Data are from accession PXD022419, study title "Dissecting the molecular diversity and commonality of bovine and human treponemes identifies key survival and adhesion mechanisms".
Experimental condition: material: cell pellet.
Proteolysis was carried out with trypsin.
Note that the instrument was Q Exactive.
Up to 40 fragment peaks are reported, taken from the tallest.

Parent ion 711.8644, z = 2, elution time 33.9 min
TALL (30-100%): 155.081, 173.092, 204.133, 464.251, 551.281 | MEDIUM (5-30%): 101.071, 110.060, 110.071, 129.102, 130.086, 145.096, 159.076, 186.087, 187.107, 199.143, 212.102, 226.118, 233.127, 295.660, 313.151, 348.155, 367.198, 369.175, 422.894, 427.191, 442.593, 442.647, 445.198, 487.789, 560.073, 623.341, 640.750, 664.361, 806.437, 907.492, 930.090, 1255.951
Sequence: ATASGQTAAISPYGK - high
Modified residues: none
Molecular formula: C61H99N17O22
Monoisotopic mass: 1421.7151 Da
Error: -0.6 ppm
Share of listed intensity explained: 73%
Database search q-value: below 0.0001
Precursor neutral mass: 1421.714 Da
Order not shown by the fragments: A1-T2, A3-Q6, G14-K15
Peak annotations:
101.071 immonium Q
129.102 y1-18
130.086 y1-17
145.096 a2
155.081 b2-18
159.076 int. AS
173.092 b2
186.087 int. GQ
187.107 y2-17
204.133 y2
226.118 b3-18
313.151 b4-18
348.155 int. SPY
367.198 y3
464.251 y4
551.281 y5
664.361 y6
806.437 y8
907.492 y9